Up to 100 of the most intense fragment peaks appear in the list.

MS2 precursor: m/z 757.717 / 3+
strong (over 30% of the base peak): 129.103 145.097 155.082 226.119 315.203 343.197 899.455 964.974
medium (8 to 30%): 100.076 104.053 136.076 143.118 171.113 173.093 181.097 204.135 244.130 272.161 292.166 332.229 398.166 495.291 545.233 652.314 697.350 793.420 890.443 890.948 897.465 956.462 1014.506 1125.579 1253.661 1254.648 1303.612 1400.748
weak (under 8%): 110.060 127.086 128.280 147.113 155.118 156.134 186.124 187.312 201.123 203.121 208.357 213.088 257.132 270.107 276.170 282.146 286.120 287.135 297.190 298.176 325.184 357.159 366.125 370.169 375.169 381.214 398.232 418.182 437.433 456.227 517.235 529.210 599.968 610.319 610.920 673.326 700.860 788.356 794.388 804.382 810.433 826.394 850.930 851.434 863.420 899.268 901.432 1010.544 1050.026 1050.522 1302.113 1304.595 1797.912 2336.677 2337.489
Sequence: ATAVMPDGQFKDISLSDYKGK
Match confidence: 99%
Also possible: nothing close
PTMs: none | Formula: C100H159N25O33S | Bonds covered: 18 of 20 | From protein: Peroxiredoxin-1 (PRDX1, Q06830) | Position in protein: 17-37 | Order not fixed by the main ion series: A1-T2, G8-Q9
Interpreted peaks: {"imm M": 104.053, "y1-H2O": 129.103, "imm Y": 136.076, "int(AV-CO)": 143.118, "a2": 145.097, "y1": 147.113, "b2-H2O": 155.082, "int(AV)": 171.113, "b2": 173.093, "y2-H2O": 186.124, "int(IS)": 201.123, "y2": 204.135, "int(PD)": 213.088, "b3-H2O": 226.119, "b3": 244.130, "int(PDG)": 270.107, "int(TAV)": 272.161, "int(FK)": 276.170, "int(YK)": 292.166, "y3-NH3": 315.203, "b4-H2O": 325.184, "y3": 332.229, "b4": 343.197, "int(PDGQ)": 398.166, "b5-H2O": 456.227, "y4": 495.291, "int(PDGQF)": 545.233, "y5": 610.319, "int(PDGQFK)": 673.326, "y6": 697.350, "y14 2+": 793.420, "y7": 810.433, "y15 2+": 850.930, "y15 2+ isotope": 851.434, "y16-H2O 2+": 890.443, "y16-NH3 2+": 890.948, "y8": 897.465, "y16 2+": 899.455, "y17-NH3 2+": 956.462, "y17 2+": 964.974, "y9": 1010.544, "y18 2+": 1014.506, "y19 2+": 1050.026, "y19 2+ isotope": 1050.522, "y10": 1125.579, "y11": 1253.661, "y12": 1400.748, "y16": 1797.912}

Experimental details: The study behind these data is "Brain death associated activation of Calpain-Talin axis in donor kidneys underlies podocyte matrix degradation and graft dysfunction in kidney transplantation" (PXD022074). Taxon: Homo sapiens. Conditions of this sample: run type: fraction series; material: kidney cortex biopsy, pooled; fraction: gel slice 20. Protease: trypsin. MS used: Q Exactive HF.